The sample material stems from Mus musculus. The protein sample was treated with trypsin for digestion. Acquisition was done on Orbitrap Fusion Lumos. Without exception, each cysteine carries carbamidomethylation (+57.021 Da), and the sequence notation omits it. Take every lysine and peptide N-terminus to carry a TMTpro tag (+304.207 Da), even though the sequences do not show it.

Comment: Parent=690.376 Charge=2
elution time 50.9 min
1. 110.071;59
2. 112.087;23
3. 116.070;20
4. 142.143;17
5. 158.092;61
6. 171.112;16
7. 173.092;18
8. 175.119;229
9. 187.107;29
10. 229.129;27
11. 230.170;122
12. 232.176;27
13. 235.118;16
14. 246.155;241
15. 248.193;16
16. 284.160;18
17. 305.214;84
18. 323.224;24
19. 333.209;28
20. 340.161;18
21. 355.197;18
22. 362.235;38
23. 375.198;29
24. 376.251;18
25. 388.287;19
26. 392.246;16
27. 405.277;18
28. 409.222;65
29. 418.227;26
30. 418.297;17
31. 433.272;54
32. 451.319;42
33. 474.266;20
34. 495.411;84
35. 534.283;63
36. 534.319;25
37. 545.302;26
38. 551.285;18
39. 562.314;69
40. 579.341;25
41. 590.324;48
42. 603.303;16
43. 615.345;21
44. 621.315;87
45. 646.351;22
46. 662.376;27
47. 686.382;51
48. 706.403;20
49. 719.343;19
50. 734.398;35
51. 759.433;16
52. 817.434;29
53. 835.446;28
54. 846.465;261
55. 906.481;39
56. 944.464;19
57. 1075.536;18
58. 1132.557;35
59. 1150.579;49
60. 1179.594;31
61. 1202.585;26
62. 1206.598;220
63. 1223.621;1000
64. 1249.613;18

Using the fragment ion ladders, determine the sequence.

Converting the precursor at m/z 690.376 (2+) to neutral mass gives 1378.737 Da.

With water plus a proton (19.018) as the starting point, the y ladder from the C-terminus reads:
y1 175.119: +156.101 = R
y2 246.155: +71.036 = A
y3 375.198: +129.043 = E
y4 474.266: +99.068 = V
y5 545.302: +71.036 = A
y6 646.351: +101.049 = T
y7 759.433: +113.082 = L/I
y8 846.465: +87.032 = S
The last y ion falls 533.28 short of MH+, which corresponds to a gap consistent with D + N, after taking off the terminal +304.21

b ladder from the N-terminus, baseline proton = 1.007:
b1 362.235: +361.228 = G with the terminal +304.21
b3 534.283: +172.048 = a gap consistent with D + G
b4 621.315: +87.032 = S
b5 734.398: +113.083 = L/I
b6 835.446: +101.048 = T
b7 906.481: +71.035 = A

These singly charged ions give only part of the sequence: G{172.048}SLTAVEAR. Leu and Ile weigh the same, so both are written L.

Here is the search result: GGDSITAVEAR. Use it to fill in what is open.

172.048 Da is GD, whose residues add up to 172.048.
Calculated mass 1378.738 Da; observed 1378.737 Da.

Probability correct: 0.99
Fragment ions:
  175.119 y1
  246.155 y2
  375.198 y3
  474.266 y4
  545.302 y5
  646.351 y6
  759.433 y7
  846.465 y8
  362.235 b1
  534.283 b3
  621.315 b4
  734.398 b5
  835.446 b6
  906.481 b7
  158.092 y1-NH3
  229.129 y2-NH3
  944.464 y9-NH3
  603.303 b4-H2O
  817.434 b6-H2O
  706.403 a5
  112.087 imm. R-NH3
  305.214 cleaved tag